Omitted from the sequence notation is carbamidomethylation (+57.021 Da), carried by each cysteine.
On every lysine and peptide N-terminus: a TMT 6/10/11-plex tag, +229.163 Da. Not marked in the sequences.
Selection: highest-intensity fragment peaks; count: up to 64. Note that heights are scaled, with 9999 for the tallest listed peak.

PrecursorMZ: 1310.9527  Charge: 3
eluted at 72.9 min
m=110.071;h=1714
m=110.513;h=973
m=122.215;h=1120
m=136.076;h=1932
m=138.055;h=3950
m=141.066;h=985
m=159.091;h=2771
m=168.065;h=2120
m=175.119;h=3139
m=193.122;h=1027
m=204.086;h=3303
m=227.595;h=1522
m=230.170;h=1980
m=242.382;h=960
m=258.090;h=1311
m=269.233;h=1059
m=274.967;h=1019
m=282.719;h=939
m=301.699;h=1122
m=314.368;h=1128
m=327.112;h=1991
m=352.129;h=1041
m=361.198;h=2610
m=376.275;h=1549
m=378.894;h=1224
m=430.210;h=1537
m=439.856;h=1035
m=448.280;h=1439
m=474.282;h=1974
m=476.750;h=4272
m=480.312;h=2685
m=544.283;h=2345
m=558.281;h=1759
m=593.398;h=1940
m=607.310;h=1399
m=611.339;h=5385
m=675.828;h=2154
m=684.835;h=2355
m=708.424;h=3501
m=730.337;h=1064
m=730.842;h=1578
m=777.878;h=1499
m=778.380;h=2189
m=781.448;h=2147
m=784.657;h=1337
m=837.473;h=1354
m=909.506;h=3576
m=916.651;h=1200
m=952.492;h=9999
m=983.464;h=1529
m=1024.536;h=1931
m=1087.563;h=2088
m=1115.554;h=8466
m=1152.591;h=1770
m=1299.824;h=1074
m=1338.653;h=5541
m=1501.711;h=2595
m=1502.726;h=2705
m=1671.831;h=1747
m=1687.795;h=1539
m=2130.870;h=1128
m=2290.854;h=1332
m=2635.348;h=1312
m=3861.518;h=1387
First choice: LHLDEDYPCSLVGNWNTWYGEQDQAVHLWR (confidence 99%)
Modified residues: only the fixed ones
Theoretical neutral mass: 3929.8423 Da
Error: -1.5 ppm
Intensity explained: 64%
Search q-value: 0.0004
Organism: Mus musculus
Neutral mass: 3929.836 Da
Order taken from the database: L1-H2, P8-S10, L11-V12, G13-T17, G20-E21, A25-V26
Peak identities: b6 952.492, b7 1115.554, y11 1338.653, y4 611.339, b6(2+) 476.750, y7 909.506, b4 708.424, y1 175.119, imm. W 159.091, y12 isotope 1502.726, b2 480.312, y2 361.198, y12 1501.711, b11-H2O(2+) isotope 778.380, y6 781.448, a7 1087.563, cleaved tag 230.170, y3 474.282, b3 593.398, imm. Y 136.076, y8 1024.536, y9 1152.591, b7(2+) 558.281, b12 1671.831, imm. H 110.071, b10(2+) isotope 730.842, y13 1687.795, b11-H2O(2+) 777.878, b5 837.473, internal PC 258.090, b10(2+) 730.337

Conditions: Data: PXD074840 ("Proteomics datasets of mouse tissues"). The biological source of the sample is Mus musculus. Experimental condition: strain: C57BL/6N; sex: male and female mixed in TMT set. The digesting enzyme was trypsin. Run on Orbitrap Exploris 240, fragmented with HCD.